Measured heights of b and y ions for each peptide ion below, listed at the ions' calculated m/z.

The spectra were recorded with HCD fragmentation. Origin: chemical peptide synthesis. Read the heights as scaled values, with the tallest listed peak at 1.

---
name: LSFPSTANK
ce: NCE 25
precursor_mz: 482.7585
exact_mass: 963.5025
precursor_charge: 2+
mass_to_charge: [147.113,201.123,261.156,309.166,332.193,348.192,382.701,426.217,433.241,445.245,520.273,617.325,764.394,851.426]
rel: [0.012,0.216,0.022,0.180,0.011,0.019,0.559,0.004,0.017,0.003,0.079,1.000,0.348,0.259]
label: ["y1","b2","y2","y6^2+","y3","b3","y7^2+","y8^2+","y4","b4","y5","y6","y7","y8"]

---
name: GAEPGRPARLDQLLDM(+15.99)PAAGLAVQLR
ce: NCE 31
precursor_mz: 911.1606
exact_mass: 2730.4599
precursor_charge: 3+
mass_to_charge: [129.066,175.119,258.108,288.203,416.262,446.741,498.303,503.283,515.330,560.797,568.284,586.367,624.826,681.368,737.910,756.473,795.423,827.510,868.941,898.547,952.986,995.600,1017.015,1082.599,1109.076,1120.586,1142.635,1222.639,1257.662,1611.889]
rel: [0.024,0.096,0.010,0.013,0.016,0.018,0.038,0.013,0.020,0.648,0.048,0.018,0.038,0.026,0.063,0.065,1.000,0.047,0.049,0.027,0.020,0.195,0.022,0.037,0.018,0.017,0.192,0.026,0.015,0.029]
label: ["b2","y1","b3","y2","y3","b9^2+","y10^2+","b10^2+","y4","b11^2+","b6","y5","b12^2+","b13^2+","b14^2+","y7","b15^2+","y8","b16^2+","y9","b18^2+","y10","b20^2+","y20^2+","b22^2+","b11","y11","b24^2+","y12","y15"]

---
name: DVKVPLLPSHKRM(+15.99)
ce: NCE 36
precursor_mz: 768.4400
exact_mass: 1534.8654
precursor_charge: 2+
mass_to_charge: [166.053,215.103,343.198,386.200,442.266,442.742,450.249,539.319,547.811,597.345,771.393,884.477,997.561,1094.614,1193.682]
rel: [0.114,0.099,0.232,0.046,1.000,0.077,0.040,0.027,0.259,0.047,0.458,0.068,0.044,0.915,0.056]
label: ["y1","b2","b3","y6^2+","b4","y7^2+","y3","b5","y9^2+","y10^2+","y6","y7","y8","y9","y10"]

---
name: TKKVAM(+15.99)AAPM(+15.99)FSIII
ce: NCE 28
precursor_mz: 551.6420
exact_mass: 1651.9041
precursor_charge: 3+
mass_to_charge: [132.102,230.150,245.186,531.278,604.812,648.328,704.870,761.412,817.460]
rel: [0.737,0.078,0.528,0.419,0.270,0.835,1.000,0.341,0.201]
label: ["y1","b2","y2","b10^2+","b11^2+","b12^2+","b13^2+","b14^2+","b8"]

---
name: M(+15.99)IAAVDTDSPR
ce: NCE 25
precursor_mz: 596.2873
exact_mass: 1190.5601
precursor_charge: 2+
mass_to_charge: [175.119,261.127,272.172,332.164,359.204,395.190,403.201,430.709,466.228,474.231,502.269,522.770,575.278,617.296,690.305,718.344,789.374,833.371,860.411,920.403,931.448,1044.532]
rel: [0.009,0.896,0.056,0.852,0.153,0.012,0.361,0.005,0.018,0.047,0.148,0.007,0.152,0.033,0.495,0.006,0.416,0.014,0.578,0.008,1.000,0.039]
label: ["y1","b2","y2","b3","y3","y7^2+","b4","y8^2+","y9^2+","y4","b5","y10^2+","y5","b6","y6","b7","y7","b8","y8","b9","y9","y10"]

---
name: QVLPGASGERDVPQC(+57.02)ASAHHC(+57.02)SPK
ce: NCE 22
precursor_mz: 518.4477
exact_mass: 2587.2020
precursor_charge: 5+
mass_to_charge: [147.113,228.134,244.166,314.647,332.156,341.218,383.177,385.499,418.695,460.536,462.211,491.228,493.559,495.293,497.730,555.781,566.330,577.745,583.935,605.315,626.949,628.287,641.774,645.956,653.362,653.841,674.967,690.301,698.646,717.653,717.870,750.004]
rel: [0.006,0.091,0.013,0.015,0.017,0.138,0.016,0.076,0.024,0.457,0.234,0.027,0.013,0.205,0.547,0.088,0.142,1.000,0.012,0.533,0.025,0.042,0.117,0.242,0.028,0.048,0.362,0.098,0.029,0.045,0.059,0.044]
label: ["y1","b2","y2","y5^2+","y9^3+","b3","y6^2+","y10^3+","y7^2+","y12^3+","y8^2+","y4","y13^3+","b5","y9^2+","b11^2+","b6","y10^2+","y15^3+","b12^2+","y16^3+","y5","y11^2+","y17^3+","b7","b13^2+","y18^3+","y12^2+","y19^3+","y20^3+","b14^2+","y21^3+"]

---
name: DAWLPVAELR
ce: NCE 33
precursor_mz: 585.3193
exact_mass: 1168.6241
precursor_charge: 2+
mass_to_charge: [175.119,187.071,288.203,342.706,373.151,399.248,417.246,486.235,488.283,587.351,684.404,797.488,983.567]
rel: [0.028,0.026,0.055,0.105,0.335,0.011,0.008,0.036,0.038,0.030,1.000,0.168,0.026]
label: ["y1","b2","y2","y6^2+","b3","y7^2+","y3","b4","y4","y5","y6","y7","y8"]

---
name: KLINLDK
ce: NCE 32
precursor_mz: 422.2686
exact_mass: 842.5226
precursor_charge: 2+
mass_to_charge: [147.113,242.186,262.140,355.270,375.224,469.313,489.267,582.397,602.351,697.424,715.435]
rel: [0.408,0.083,0.465,0.078,0.315,0.044,0.528,0.052,0.971,0.145,1.000]
label: ["y1","b2","y2","b3","y3","b4","y4","b5","y5","b6","y6"]

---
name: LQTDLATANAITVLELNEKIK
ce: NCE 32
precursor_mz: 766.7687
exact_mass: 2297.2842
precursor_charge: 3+
mass_to_charge: [147.113,242.150,260.197,388.292,458.225,571.309,631.377,642.346,685.916,744.461,828.980,864.499,873.504,921.041,986.588,999.511,1029.078,1085.656,1186.704,1299.788,1370.825,1484.868,1555.905]
rel: [0.160,0.770,0.064,0.073,0.095,0.084,0.178,0.088,0.060,0.256,0.138,0.187,0.348,0.052,0.583,0.076,0.146,0.257,1.000,0.238,0.165,0.184,0.098]
label: ["y1","b2","y2","y3","b4","b5","y5","b6","y12^2+","y6","y15^2+","y16^2+","y7","y17^2+","y8","b10","y19^2+","y9","y10","y11","y12","y13","y14"]

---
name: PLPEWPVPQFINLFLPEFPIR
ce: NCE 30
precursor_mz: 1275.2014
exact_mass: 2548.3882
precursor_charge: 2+
mass_to_charge: [175.119,211.144,308.197,385.256,437.239,532.324,623.319,720.372,758.420,819.440,865.985,871.504,964.046,1018.572,1057.085,1131.656,1170.133,1245.699,1358.783,1505.851,1730.963,1927.084]
rel: [0.074,0.394,0.064,0.242,0.525,0.319,0.604,0.155,1.000,0.251,0.407,0.277,0.065,0.263,0.164,0.077,0.064,0.260,0.195,0.161,0.880,0.436]
label: ["y1","b2","b3","y3","b4","y4","b5","b6","y6","b7","y14^2+","y7","y16^2+","y8","y17^2+","y9","y19^2+","y10","y11","y12","y14","y16"]

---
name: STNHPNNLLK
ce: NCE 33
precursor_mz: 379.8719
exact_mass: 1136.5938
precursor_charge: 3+
mass_to_charge: [147.113,187.144,189.087,220.598,244.166,260.197,326.146,349.713,373.281,418.243,440.189,475.264,487.324,525.788,601.367,651.284,698.420,765.327,835.478]
rel: [0.809,0.021,0.155,0.015,0.029,0.368,0.816,0.111,0.097,0.159,0.046,0.062,0.148,0.040,0.192,0.050,1.000,0.103,0.046]
label: ["y1","y3^2+","b2","b4^2+","y4^2+","y2","b6^2+","y6^2+","y3","y7^2+","b4","y8^2+","y4","y9^2+","y5","b6","y6","b7","y7"]

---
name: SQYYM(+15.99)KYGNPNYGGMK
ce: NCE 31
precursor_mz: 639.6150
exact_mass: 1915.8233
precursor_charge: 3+
mass_to_charge: [147.113,216.098,278.153,335.175,379.161,383.681,392.196,555.260,614.793,669.302,688.310,766.355,769.842,851.374,880.398,937.420,1100.483,1228.578]
rel: [0.359,0.986,0.083,0.037,0.163,0.431,0.260,0.294,0.183,0.211,0.249,1.000,0.381,0.457,0.081,0.628,0.419,0.240]
label: ["y1","b2","y2","y3","b3","y7^2+","y4","y5","y11^2+","y6","y12^2+","y7","y13^2+","y14^2+","y8","y9","y10","y11"]

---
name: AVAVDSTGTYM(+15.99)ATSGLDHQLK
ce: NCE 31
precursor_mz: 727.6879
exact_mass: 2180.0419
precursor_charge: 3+
mass_to_charge: [147.113,171.113,242.150,260.197,341.218,388.255,449.243,525.314,608.803,640.341,690.335,740.859,753.425,769.369,810.447,819.893,863.409,897.479,920.923,970.457,998.527,1005.975,1069.564,1216.599,1379.662,1537.732]
rel: [0.117,1.000,0.842,0.060,0.075,0.066,0.021,0.150,0.062,0.103,0.085,0.076,0.025,0.230,0.126,0.173,0.288,0.248,0.524,0.211,0.198,0.383,0.206,0.156,0.094,0.052]
label: ["y1","b2","b3","y2","b4","y3","y8^2+","y4","y11^2+","y5","y12^2+","y13^2+","y6","y14^2+","y7","y15^2+","y16^2+","y8","y17^2+","y18^2+","y9","y19^2+","y10","y11","y12","y14"]